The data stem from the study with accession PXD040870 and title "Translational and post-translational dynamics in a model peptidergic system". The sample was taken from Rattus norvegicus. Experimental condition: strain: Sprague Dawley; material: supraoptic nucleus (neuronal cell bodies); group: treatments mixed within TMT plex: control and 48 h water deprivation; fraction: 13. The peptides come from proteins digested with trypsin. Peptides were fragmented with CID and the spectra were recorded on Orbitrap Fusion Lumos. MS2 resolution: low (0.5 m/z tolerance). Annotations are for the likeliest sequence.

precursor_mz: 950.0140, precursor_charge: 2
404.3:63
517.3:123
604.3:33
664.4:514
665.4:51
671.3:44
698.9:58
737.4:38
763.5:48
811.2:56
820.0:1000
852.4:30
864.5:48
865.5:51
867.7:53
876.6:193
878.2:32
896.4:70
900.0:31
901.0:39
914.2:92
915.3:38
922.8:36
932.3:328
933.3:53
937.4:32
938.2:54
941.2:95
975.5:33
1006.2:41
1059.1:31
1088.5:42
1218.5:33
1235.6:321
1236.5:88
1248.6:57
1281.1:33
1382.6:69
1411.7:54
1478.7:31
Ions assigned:
- y11, 1235.6
- y12, 1382.6
- b1, 404.3
- b2, 517.3
- b3, 664.4
- b9, 1248.6
- b10, 1411.7
- y11-NH3, 1218.5
- y13-NH3, 1478.7
- prec-H2O++, 941.2
- b3 13C, 665.4
- y11 13C, 1236.5
Best candidate: [TMTpro]-VLFPGNSTQYNILE [90%]
Theoretical neutral mass: 1898.0110 Da
Intensity explained: 36%
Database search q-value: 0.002
From protein: Microtubule-associated protein 1B (Map1b, P15205)
Protein positions: 487-500
Organism: Rattus norvegicus
Neutral mass: 1898.013 Da
Order taken from the database: P4-Q9, N11-E14